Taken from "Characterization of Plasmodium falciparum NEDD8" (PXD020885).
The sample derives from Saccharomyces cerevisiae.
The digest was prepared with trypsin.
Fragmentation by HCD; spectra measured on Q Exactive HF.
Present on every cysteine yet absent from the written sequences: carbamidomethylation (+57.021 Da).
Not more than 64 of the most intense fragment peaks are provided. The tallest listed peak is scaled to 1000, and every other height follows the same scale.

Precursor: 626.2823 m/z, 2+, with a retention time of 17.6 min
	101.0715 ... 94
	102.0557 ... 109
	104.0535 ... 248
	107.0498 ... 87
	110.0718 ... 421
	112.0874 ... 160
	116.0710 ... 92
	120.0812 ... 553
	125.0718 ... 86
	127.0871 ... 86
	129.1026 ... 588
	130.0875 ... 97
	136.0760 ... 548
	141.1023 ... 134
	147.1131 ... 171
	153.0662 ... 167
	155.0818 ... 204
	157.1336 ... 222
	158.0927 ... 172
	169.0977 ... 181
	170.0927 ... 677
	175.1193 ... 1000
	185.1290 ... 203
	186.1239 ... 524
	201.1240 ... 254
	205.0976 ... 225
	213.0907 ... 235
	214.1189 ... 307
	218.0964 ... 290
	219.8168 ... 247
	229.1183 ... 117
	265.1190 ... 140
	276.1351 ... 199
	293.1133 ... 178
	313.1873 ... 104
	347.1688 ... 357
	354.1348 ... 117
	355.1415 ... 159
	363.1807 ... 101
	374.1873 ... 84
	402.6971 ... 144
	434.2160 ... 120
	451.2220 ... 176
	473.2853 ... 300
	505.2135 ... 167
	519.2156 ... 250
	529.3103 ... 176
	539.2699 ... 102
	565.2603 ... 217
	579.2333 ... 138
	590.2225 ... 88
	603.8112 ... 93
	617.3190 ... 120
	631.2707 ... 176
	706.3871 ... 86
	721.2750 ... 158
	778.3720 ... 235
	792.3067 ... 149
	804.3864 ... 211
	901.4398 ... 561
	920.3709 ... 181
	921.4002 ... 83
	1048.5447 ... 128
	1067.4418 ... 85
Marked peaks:
| m/z | ion |
|---|---|
| 175.1193 | y1 |
| 347.1688 | y3 |
| 519.2156 | y5 |
| 721.2750 | y7 |
| 792.3067 | y8 |
| 920.3709 | y10 |
| 1067.4418 | y11 |
| 185.1290 | b2 |
| 158.0927 | y1-17 |
| 157.1336 | a2 |
| 276.1351 | int. AFG |
| 112.0874 | imm. R-17 |
| 120.0812 | imm. F |
Match: IAFGAASDGDGDR 0.99
Explained intensity: 26%; Cleavages seen: 7 of 12; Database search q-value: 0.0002; Protein's organism: Saccharomyces cerevisiae; Observed mass: 1250.550 Da; Order not fixed by the main ion series: I1-A2, G4-A5, S7-D8, G9-D10, G11-D12